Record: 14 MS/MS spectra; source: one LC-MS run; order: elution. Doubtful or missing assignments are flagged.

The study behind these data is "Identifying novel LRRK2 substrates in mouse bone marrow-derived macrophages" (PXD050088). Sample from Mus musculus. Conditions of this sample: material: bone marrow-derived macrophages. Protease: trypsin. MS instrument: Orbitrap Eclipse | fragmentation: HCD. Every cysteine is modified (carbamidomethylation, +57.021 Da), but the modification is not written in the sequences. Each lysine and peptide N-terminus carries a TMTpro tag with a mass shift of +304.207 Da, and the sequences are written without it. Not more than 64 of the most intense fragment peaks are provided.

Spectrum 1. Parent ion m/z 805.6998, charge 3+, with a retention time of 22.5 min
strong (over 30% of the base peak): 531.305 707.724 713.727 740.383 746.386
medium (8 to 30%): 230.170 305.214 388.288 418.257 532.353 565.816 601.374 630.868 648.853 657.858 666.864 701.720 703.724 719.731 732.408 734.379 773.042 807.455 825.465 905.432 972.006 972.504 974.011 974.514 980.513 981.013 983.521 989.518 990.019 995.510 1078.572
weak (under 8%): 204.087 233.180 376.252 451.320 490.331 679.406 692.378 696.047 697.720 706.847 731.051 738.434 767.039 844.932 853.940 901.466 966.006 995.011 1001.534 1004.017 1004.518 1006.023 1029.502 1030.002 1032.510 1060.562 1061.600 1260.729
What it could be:
1. ARS[Phospho]HS[Phospho]PSS[Phospho]PERNNK (fairly high, 95%)
Monoisotopic mass: 2414.0791 Da; Protein's organism: Mus musculus; Residues the ladder does not order: S3-S5, P6-S8, P9-E10
Fragment assignments:
305.214: whole tag
376.252: b1
418.257: y4++
451.320: y1
531.305: y6++
532.353: b2
565.816: y7-H3PO4++
601.374: b3-H3PO4
657.858: y9-H3PO4++
679.406: y3
706.847: y9++
738.434: b4-H3PO4
773.042: precursor-H3PO4+++
905.432: b5-H3PO4
1061.600: y6

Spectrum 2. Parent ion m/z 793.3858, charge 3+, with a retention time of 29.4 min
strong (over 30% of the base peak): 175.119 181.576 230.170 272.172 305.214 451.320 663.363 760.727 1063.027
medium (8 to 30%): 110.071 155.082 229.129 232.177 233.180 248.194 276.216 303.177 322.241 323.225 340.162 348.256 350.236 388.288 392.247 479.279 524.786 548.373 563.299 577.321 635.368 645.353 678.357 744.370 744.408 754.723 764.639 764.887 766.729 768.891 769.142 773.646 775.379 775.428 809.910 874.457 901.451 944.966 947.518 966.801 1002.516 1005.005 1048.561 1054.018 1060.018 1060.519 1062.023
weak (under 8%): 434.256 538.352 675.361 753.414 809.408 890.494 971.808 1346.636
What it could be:
1. SSPSPGGQTETGPQAPRS[Phospho]PR (high, 99%)
Monoisotopic mass: 2377.1348 Da; Protein's organism: Mus musculus; Cleavage: one end was not made by the enzyme; Residues the ladder does not order: P3-S4, P5-G7, T9-S18
Fragment assignments:
175.119: y1
272.172: y2
305.214: whole tag
340.162: internal PGGQ
392.247: b1
479.279: b2
524.786: y10-H3PO4++
635.368: a4
645.353: b4-H2O
663.363: b4
760.727: precursor-H3PO4+++
809.408: y16-H3PO4++
809.910: y16-H3PO4++ M+1
874.457: b7
890.494: y8-H3PO4
901.451: y18-H3PO4++
944.966: y19-H3PO4++
947.518: y9-H3PO4
1002.516: b8
1005.005: b18-H3PO4++
1048.561: y10-H3PO4

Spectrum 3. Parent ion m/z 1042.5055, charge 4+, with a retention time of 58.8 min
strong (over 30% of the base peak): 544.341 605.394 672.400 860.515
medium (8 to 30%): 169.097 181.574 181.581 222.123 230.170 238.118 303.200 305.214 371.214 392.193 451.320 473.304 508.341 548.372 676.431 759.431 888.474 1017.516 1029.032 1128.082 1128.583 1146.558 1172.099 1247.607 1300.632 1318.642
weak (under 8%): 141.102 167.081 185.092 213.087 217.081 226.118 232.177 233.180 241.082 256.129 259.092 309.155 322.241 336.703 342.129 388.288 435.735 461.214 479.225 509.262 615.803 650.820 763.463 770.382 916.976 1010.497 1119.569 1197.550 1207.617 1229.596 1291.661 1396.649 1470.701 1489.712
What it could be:
1. PAAQSEEETATS[Phospho]PAASPTPQSAERSPSQEPSAPGK (low, 45%)
2. PAAQSEEETATSPAAS[Phospho]PTPQSAERSPSQEPSAPGK (low, 40%)
3. PAAQSEEETAT[Phospho]SPAASPTPQSAERSPSQEPSAPGK (very low, 5%)
Same sequence; the site is what is uncertain.
Protein's organism: Mus musculus
Fragment assignments (first sequence):
141.102: internal PA-CO
167.081: internal SP-H2O
169.097: internal PA
185.092: internal SP
217.081: internal SE
226.118: internal PQ
238.118: internal ASP-H2O
241.082: internal EE-H2O
256.129: internal ASP
259.092: internal EE
303.200: y3++
305.214: whole tag
451.320: y1
473.304: b2
508.341: y2
544.341: b3
605.394: y3
672.400: b4
676.431: y4
759.431: b5
763.463: y5
860.515: y6
888.474: b6
1017.516: b7
1029.032: y17++
1119.569: y19-NH3++
1128.082: y19++
1128.583: y19++ M+1
1146.558: b8
1229.596: b9-H2O
1247.607: b9
1300.632: b10-H2O
1318.642: b10

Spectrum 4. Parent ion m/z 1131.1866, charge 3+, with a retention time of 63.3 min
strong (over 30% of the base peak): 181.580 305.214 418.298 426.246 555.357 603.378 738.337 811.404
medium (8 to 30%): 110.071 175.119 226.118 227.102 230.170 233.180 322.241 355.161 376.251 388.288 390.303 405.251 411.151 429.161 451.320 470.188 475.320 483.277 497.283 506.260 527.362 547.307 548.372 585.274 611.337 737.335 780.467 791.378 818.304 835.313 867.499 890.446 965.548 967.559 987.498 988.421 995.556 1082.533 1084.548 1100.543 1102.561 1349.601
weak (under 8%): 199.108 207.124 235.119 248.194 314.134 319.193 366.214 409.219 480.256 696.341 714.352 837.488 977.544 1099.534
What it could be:
1. AVQPHQQQM[Oxidation]FGEELPES[Phospho]QDGEQPGPAR with an M+1 precursor (fairly high, 90%)
Monoisotopic mass: 3389.5308 Da; Protein's organism: Mus musculus; Residues the ladder does not order: P4-H5, M9-D19, G20-Q22, P23-A26
Fragment assignments:
110.071: immonium H
175.119: y1
226.118: internal GPA
305.214: whole tag
355.161: internal EQP
376.251: b1
475.320: b2
480.256: y5-NH3
483.277: b6++
497.283: y5
547.307: b7++
603.378: b3
611.337: b8++
811.404: y8
837.488: b5
965.548: b6
1349.601: y13-H3PO4

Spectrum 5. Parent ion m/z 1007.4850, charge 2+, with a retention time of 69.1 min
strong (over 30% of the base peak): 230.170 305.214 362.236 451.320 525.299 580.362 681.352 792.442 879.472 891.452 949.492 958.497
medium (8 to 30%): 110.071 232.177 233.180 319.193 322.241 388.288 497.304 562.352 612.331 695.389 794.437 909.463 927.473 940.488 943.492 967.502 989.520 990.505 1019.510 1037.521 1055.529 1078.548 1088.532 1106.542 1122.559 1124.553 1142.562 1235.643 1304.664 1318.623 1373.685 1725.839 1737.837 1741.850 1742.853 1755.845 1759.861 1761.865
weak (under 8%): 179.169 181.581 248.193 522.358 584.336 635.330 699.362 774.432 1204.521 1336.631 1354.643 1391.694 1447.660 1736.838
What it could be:
1. GYSS[Phospho]LDQSPDEK (high, 99%)
Monoisotopic mass: 2012.9589 Da; Protein's organism: Mus musculus; Residues the ladder does not order: D6-Q7
Fragment assignments:
305.214: whole tag
362.236: b1
451.320: y1
497.304: a2
525.299: b2
562.352: y2-H2O
580.362: y2
584.336: a3
612.331: b3
681.352: b4-H3PO4
695.389: y3
774.432: y4-H2O
792.442: y4
794.437: b5-H3PO4
879.472: y5
909.463: b6-H3PO4
958.497: precursor-H3PO4++
989.520: y6-H2O
990.505: y6-NH3
1037.521: b7-H3PO4
1122.559: y7
1124.553: b8-H3PO4
1204.521: b8-H2O
1235.643: y8
1304.664: y9-H3PO4
1336.631: b10-H3PO4
1391.694: y10-H3PO4

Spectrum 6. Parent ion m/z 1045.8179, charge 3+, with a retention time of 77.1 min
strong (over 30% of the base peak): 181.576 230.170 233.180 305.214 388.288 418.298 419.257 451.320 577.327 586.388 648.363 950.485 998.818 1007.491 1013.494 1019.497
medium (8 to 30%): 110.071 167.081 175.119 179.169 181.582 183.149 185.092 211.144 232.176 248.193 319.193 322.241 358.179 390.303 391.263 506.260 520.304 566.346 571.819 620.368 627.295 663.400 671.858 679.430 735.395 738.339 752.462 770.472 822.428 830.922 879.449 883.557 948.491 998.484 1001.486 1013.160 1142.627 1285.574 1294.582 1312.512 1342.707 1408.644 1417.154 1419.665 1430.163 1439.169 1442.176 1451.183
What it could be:
1. NTGASSGATS[Phospho]EESTEAEFCRIDK (low, 45%)
2. NTGASSGATSEES[Phospho]TEAEFCRIDK (very low, 25%)
3. NTGASSGAT[Phospho]SEESTEAEFCRIDK (very low, 20%)
4. NTGASSGATSEEST[Phospho]EAEFCRIDK (very low, 10%)
Same sequence; the site is what is uncertain.
Protein's organism: Mus musculus
Fragment assignments (first sequence):
305.214: whole tag
391.263: a1
419.257: b1
451.320: y1
520.304: b2
566.346: y2
571.819: y6++
577.327: b3
620.368: a4
648.363: b4
671.858: y8++
679.430: y3
735.395: b5
822.428: b6
879.449: b7
950.485: b8
1013.160: precursor-H3PO4+++
1142.627: y6
1342.707: y8

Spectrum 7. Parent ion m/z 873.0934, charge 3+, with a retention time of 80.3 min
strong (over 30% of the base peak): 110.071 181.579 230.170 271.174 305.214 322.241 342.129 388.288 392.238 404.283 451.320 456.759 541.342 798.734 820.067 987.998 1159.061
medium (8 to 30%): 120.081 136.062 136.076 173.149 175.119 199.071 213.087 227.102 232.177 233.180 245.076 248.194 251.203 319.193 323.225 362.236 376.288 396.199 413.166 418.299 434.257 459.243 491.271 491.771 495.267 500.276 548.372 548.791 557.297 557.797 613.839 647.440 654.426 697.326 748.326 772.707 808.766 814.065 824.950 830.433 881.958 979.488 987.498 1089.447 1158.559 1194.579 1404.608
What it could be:
1. VHLEESNLSYREPDPEDAVGG (fairly high, 85%)
2. another sequence or form (very low, 15%)
Monoisotopic mass: 2616.2628 Da; Protein's organism: Mus musculus; Cleavage: one end was not made by the enzyme; Residues the ladder does not order: S9-D14, P15-G21
Fragment assignments:
110.071: immonium H
136.076: immonium Y
271.174: b2++
305.214: whole tag
342.129: internal EPD
376.288: a1
392.238: b4++
404.283: b1
413.166: internal PEDA
456.759: b5++
491.271: b6-H2O++
500.276: b6++
541.342: b2
557.297: b7++
613.839: b8++
654.426: b3
987.498: b14++

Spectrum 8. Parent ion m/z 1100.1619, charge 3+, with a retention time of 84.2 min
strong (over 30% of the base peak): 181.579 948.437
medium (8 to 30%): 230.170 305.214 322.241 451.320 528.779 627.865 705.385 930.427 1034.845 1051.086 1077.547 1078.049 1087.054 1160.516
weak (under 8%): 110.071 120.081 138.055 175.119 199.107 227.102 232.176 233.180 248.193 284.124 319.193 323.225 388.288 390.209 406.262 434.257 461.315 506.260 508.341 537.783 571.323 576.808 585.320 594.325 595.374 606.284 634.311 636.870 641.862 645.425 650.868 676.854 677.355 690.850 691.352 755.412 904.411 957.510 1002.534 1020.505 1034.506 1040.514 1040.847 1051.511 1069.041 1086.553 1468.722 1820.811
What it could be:
1. REDSRGS[Phospho]LIPEGAT[Phospho]GFPDPGSTSENTR with an M+1 precursor (low, 45%)
2. REDS[Phospho]RGSLIPEGAT[Phospho]GFPDPGSTSENTR with an M+1 precursor (low, 45%)
Same sequence; the site is what is uncertain.
Protein's organism: Mus musculus
Fragment assignments (first sequence):
120.081: immonium F
175.119: y1
284.124: internal PEG
305.214: whole tag
390.209: y3
461.315: b1
537.783: b7-H3PO4++
594.325: b8-H3PO4++
606.284: y5
634.311: b8-H2O++
650.868: b9-H3PO4++
690.850: b9-H2O++
691.352: b9-H2O++ M+1
705.385: b3
930.427: y9-H2O
948.437: y9
1020.505: b16-H3PO4++
1160.516: y11

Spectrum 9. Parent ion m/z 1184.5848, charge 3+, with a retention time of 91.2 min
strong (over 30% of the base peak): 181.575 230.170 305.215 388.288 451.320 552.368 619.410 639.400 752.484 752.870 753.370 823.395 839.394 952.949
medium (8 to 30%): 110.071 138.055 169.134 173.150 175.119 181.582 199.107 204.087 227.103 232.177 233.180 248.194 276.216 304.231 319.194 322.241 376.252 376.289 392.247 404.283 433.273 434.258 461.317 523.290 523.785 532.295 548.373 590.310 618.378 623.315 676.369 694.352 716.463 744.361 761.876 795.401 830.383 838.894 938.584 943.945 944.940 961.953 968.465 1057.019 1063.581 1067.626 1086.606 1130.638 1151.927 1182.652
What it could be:
1. RTRTEDS[Phospho]EQDGDLDGPVIDESVLSTK with an M+1 precursor (fairly high, 95%)
Monoisotopic mass: 3549.7333 Da; Protein's organism: Mus musculus; Residues the ladder does not order: T2-D6, S7-I18, S21-V22
Fragment assignments:
305.215: whole tag
451.320: y1
461.317: b1
523.290: b6-H2O++
523.785: b6-NH3++
532.295: b6++
552.368: y2
639.400: y3
752.484: y4
752.870: b10-H3PO4++
753.370: b10-H3PO4++ M+1
838.894: b12-H3PO4++
839.394: b12-H3PO4++ M+1
938.584: y6
952.949: b14-H3PO4++
1063.581: b6
1067.626: y7
1182.652: y8

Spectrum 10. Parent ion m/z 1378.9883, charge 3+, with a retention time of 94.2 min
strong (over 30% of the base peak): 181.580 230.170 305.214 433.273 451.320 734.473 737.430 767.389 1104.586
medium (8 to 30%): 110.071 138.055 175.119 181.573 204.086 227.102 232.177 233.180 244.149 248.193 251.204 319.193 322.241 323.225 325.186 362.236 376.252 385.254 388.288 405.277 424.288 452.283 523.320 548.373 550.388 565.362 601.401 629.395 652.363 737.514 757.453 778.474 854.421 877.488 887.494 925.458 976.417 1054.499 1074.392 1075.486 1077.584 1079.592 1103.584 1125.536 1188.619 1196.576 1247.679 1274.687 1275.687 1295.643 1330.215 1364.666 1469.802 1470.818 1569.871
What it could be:
1. FAEDSAEAAVSVPESREPPQGCST[Phospho]PASEEPSVK with an M+1 precursor (low, 45%)
2. FAEDSAEAAVSVPESREPPQGCS[Phospho]TPASEEPSVK with an M+1 precursor (very low, 20%)
3. FAEDSAEAAVS[Phospho]VPESREPPQGCSTPASEEPSVK with an M+1 precursor (very low, 15%)
4. FAEDSAEAAVSVPES[Phospho]REPPQGCSTPASEEPSVK with an M+1 precursor (very low, 10%)
Same sequence; the site is what is uncertain.
Fragment assignments (first sequence):
305.214: whole tag
424.288: a1
451.320: y1
452.283: b1
523.320: b2
550.388: y2
652.363: b3
734.473: y4
767.389: b4
854.421: b5
925.458: b6
1054.499: b7
1079.592: y7
1125.536: b8
1196.576: b9
1247.679: y9
1295.643: b10
1364.666: b11-H2O

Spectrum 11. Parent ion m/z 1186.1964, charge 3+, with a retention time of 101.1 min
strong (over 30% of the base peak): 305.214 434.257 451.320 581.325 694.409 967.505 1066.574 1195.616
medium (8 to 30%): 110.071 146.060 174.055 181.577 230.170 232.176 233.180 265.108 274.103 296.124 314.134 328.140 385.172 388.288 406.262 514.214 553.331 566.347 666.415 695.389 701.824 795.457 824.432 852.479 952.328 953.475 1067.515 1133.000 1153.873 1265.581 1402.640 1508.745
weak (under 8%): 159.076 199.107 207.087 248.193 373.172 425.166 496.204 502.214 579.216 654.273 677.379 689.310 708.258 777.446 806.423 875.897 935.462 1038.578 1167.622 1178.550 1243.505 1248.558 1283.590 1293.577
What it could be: no peptide assigned

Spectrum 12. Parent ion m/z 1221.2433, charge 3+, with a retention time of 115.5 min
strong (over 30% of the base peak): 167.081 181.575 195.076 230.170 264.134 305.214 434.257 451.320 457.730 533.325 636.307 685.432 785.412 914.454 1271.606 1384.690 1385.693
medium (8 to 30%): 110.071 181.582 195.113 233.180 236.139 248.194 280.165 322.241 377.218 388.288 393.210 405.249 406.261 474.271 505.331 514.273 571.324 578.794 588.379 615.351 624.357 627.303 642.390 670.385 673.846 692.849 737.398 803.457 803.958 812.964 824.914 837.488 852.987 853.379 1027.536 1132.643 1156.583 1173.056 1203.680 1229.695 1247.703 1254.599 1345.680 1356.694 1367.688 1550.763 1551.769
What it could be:
1. EVHDELEDLPS[Phospho]PPPPLS[Phospho]PPPTTS[Phospho]PHK (fairly high, 85%)
2. EVHDELEDLPS[Phospho]PPPPLS[Phospho]PPPTT[Phospho]SPHK (very low, 5%)
3. EVHDELEDLPS[Phospho]PPPPLS[Phospho]PPPT[Phospho]TSPHK (very low, 5%)
Same sequence; the site is what is uncertain.
Monoisotopic mass: 3660.7052 Da; Protein's organism: Mus musculus; Residues the ladder does not order: P10-S17, P18-S23
Fragment assignments (first sequence):
110.071: immonium H
195.113: internal PP
305.214: whole tag
393.210: b4++
405.249: internal PPPL
406.261: a1
434.257: b1
451.320: y1
457.730: b5++
505.331: a2
514.273: b6++
533.325: b2
578.794: b7++
588.379: y2
624.357: y9-H3PO4++
627.303: b8-H2O++
636.307: b8++
642.390: a3
670.385: b3
685.432: y3
692.849: b9++
785.412: b4
914.454: b5
1027.536: b6
1156.583: b7
1247.703: y9-H3PO4
1271.606: b8
1345.680: y9
1356.694: a9
1384.690: b9
1385.693: b9 M+1
1550.763: b11-H3PO4
1551.769: b11-H3PO4 M+1

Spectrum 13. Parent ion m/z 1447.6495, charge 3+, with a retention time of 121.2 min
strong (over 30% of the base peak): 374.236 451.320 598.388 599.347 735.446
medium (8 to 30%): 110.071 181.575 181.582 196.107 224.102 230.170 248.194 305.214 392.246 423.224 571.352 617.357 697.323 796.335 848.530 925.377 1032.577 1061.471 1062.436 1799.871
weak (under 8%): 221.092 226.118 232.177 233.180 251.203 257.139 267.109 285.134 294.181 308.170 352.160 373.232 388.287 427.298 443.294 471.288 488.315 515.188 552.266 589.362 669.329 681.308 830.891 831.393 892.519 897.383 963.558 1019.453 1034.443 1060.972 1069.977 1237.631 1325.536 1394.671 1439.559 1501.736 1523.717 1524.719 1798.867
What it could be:
1. RS[Phospho]PQPPAEEDEDDFDDTLVAIDTYNCDLHFK (low, 40%)
2. RSPQPPAEEDEDDFDDT[Phospho]LVAIDTYNCDLHFK (very low, 20%)
3. another sequence or form (low, 40%)
Same sequence; the site is what is uncertain.
Fragment assignments (first sequence):
110.071: immonium H
305.214: whole tag
451.320: y1
598.388: y2
735.446: y3
848.530: y4
963.558: y5
1237.631: y7
1501.736: y9

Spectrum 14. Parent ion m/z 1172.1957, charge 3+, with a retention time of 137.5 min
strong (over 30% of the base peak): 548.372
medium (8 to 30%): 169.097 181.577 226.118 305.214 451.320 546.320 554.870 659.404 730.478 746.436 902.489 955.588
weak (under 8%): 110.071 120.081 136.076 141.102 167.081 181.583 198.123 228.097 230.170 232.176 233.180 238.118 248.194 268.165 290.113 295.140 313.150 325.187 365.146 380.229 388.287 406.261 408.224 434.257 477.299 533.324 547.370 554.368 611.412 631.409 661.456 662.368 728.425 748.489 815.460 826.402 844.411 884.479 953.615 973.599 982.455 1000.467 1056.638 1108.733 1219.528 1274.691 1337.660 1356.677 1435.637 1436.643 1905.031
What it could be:
1. TAS[Phospho]ISSS[Phospho]PSEGTPAVGSYGCT[Phospho]PQSLPK (low, 45%)
2. TAS[Phospho]ISS[Phospho]SPSEGTPAVGSYGCT[Phospho]PQSLPK (very low, 15%)
3. TAS[Phospho]ISSS[Phospho]PSEGT[Phospho]PAVGSYGCTPQSLPK (very low, 10%)
4. TAS[Phospho]ISSS[Phospho]PSEGTPAVGS[Phospho]YGCTPQSLPK (very low, 5%)
5. another sequence or form (very low, 25%)
Same sequence; the site is what is uncertain.
Fragment assignments (first sequence):
136.076: immonium Y
141.102: internal PA-CO
169.097: internal PA
198.123: internal PQ-CO
226.118: internal PQ
268.165: internal PAV
295.140: internal PQS-H2O
305.214: whole tag
313.150: internal PQS
325.187: internal PAVG
365.146: internal GSYG
406.261: b1
451.320: y1
477.299: b2
546.320: b3-H3PO4
548.372: y2
659.404: b4-H3PO4
661.456: y3
730.478: y4-H2O
746.436: b5-H3PO4
748.489: y4
826.402: b5-H2O
844.411: b5
955.588: y6-H2O
973.599: y6
1000.467: b7-H3PO4
1056.638: y7-H3PO4